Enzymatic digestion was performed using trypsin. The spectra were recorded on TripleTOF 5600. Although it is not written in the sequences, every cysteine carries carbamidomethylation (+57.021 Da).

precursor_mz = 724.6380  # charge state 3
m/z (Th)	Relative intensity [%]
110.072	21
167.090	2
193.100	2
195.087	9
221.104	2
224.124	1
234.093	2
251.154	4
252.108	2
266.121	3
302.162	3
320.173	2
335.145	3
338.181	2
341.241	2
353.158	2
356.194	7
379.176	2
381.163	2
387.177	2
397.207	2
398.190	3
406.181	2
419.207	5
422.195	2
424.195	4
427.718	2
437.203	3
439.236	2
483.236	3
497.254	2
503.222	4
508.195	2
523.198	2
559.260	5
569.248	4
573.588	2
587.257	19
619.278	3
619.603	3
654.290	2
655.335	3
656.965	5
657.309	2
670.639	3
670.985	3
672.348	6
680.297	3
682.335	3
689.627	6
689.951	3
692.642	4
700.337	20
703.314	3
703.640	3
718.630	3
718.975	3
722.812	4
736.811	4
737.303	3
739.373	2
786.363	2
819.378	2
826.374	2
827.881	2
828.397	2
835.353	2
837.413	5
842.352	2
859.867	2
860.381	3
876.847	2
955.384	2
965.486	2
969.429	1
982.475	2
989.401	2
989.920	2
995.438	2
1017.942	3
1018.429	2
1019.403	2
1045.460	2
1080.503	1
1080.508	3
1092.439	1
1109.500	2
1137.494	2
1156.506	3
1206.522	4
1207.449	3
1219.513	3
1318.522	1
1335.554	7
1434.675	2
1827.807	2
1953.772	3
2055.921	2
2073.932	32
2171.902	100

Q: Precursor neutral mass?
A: By the relation M = (m/z − 1.00728) × 3, M is 2170.892 Da.

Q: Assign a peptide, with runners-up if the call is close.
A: HGGTAYIHQDGS(+79.97)EHVM(+15.99)HLS [0.99]

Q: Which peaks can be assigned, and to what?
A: 110.072 [H immonium] | 167.090 [a2] | 195.087 [b2] | 252.108 [b3] | 335.145 [b4-H2O] | 338.181 [y3-H2O] | 353.158 [b4] | 356.194 [y3] | 398.190 [int(M(+15.99)HL)] | 406.181 [b5-H2O] | 419.207 [b8++] | 424.195 [b5] | 483.236 [b9++] | 497.254 [int(VM(+15.99)HL)] | 503.222 [y4] | 559.260 [a6] | 569.248 [b11++] | 587.257 [b6] | 619.278 [y11-H3PO4++] | 672.348 [a7] | 682.335 [b7-H2O] | 700.337 [b7] | 718.630 [parent-H2O+++] | 718.975 [parent-NH3+++] | 736.811 [b14-H3PO4++] | 786.363 [b15-H3PO4++] | 819.378 [b8-H2O] | 835.353 [b15++] | 837.413 [b8] | 859.867 [b16-H3PO4++] | 989.401 [y17++] | 1017.942 [y18++] | 1080.503 [b10] | 1092.439 [y9] | 1137.494 [b11] | 1206.522 [b12-H3PO4] | 1207.449 [y10] | 1335.554 [b13-H3PO4] | 1953.772 [b17] | 2171.902 [parent]

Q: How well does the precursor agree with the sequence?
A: The theoretical value, m/z 724.6370, yields a relative error of +1.4 ppm.

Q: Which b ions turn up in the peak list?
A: b2, b3, b4, b5, b6, b7, b8, b9, b10, b11, b15 and b17.

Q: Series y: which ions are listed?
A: y3, y4, y9, y10, y17 and y18.

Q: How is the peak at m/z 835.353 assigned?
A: Ion: b15++. m/z: 835.353. Corresponds to the first 15 residues (HGGTAYIHQDGSEHV), charge 2+.